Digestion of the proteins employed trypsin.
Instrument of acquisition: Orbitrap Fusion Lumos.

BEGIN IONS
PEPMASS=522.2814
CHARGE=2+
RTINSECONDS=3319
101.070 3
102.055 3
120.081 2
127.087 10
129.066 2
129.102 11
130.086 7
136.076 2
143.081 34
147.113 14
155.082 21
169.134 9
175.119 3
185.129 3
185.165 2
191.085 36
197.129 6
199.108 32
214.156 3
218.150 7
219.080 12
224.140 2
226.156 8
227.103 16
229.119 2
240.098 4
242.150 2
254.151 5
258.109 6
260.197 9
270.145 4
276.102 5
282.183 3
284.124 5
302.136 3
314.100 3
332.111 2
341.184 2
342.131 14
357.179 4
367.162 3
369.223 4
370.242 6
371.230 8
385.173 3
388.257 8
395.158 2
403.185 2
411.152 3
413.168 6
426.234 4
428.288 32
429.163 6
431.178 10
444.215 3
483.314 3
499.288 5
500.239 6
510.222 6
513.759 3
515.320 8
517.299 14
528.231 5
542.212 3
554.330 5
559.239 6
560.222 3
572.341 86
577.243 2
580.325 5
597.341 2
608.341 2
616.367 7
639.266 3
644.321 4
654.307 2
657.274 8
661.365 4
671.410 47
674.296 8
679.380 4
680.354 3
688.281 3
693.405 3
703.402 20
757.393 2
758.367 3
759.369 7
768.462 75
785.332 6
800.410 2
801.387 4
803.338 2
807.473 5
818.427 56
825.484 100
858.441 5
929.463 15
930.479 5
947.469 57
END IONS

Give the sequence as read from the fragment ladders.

A precursor at m/z 522.2814 with charge 2+ means a neutral mass of 1042.548 Da.

y ladder, starting at 19.018 for water plus a proton, read from the C-terminus:
y1 147.113: +128.095 = K
y2 218.150: +71.037 = A
y4 428.288: +210.138 = a gap consistent with L/I + P
y5 515.320: +87.032 = S
y6 572.341: +57.021 = G
y7 671.410: +99.069 = V
y8 768.462: +97.052 = P
y9 825.484: +57.022 = G
MH+ minus the last y ion: 218.07 = a gap consistent with A + M(+15.99), or M + S

From the N-terminus, the b series, with one proton (1.007) as its origin:
b2 219.080: +218.073 = a gap consistent with A + M(+15.99), or M + S
b3 276.102: +57.022 = G

These singly charged ions give only part of the sequence: <gap 218.073>GPVGS<gap 210.138>AK.

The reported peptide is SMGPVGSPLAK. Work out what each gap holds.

SM weighs 218.073, for the gap of 218.073.
PL weighs 210.137, for the gap of 210.138.
Whole peptide: calculated 1042.548 Da, measured 1042.548.

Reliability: secure
Peak assignments: int(GP-CO) = 127.09, y1-H2O = 129.10, y1-NH3 = 130.09, y1 = 147.11, int(GP) = 155.08, int(PV-CO) = 169.13, int(LA) = 185.13, a2 = 191.09, int(PV) = 197.13, y2 = 218.15, b2 = 219.08, int(GPV) = 254.15, b3 = 276.10, int(PLA) = 282.18, int(PVGS) = 341.18, y4 = 428.29, y5 = 515.32, y6-H2O = 554.33, y6 = 572.34, y7 = 671.41, y8 = 768.46, y9-H2O = 807.47, y9 = 825.48